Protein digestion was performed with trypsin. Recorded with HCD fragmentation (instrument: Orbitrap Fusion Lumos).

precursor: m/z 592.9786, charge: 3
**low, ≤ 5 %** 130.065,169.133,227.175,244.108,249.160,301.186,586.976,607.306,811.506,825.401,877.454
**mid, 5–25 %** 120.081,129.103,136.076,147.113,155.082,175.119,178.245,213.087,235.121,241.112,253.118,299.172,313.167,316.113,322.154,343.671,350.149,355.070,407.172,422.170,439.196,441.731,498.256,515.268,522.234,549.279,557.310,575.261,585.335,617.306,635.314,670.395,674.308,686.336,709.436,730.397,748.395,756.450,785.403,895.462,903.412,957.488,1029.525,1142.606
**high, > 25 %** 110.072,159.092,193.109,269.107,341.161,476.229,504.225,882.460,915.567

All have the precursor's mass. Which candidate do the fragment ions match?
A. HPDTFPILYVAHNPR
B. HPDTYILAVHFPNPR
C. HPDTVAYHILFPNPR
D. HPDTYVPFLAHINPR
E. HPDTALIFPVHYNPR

It is E, HPDTALIFPVHYNPR. Matching the b and y ions to the spectrum gives 3 for A, 3 for B, 3 for C, 3 for D and 16 for E.

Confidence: 99%
Peak annotations: 110.072 [immonium H]; 120.081 [immonium F]; 136.076 [immonium Y]; 175.119 [y1]; 235.121 [b2]; 322.154 [a3]; 343.671 [y5^2]; 350.149 [b3]; 441.731 [y7^2]; 498.256 [int PDTAL]; 504.225 [b5-18]; 515.268 [y8^2]; 522.234 [b5]; 549.279 [y4]; 586.976 [precursor-18^3]; 617.306 [b6-18]; 635.314 [b6]; 686.336 [y5]; 730.397 [b7-18]; 748.395 [b7]; 785.403 [y6]; 877.454 [b8-18]; 882.460 [y7]; 895.462 [b8]; 1029.525 [y8]; 1142.606 [y9]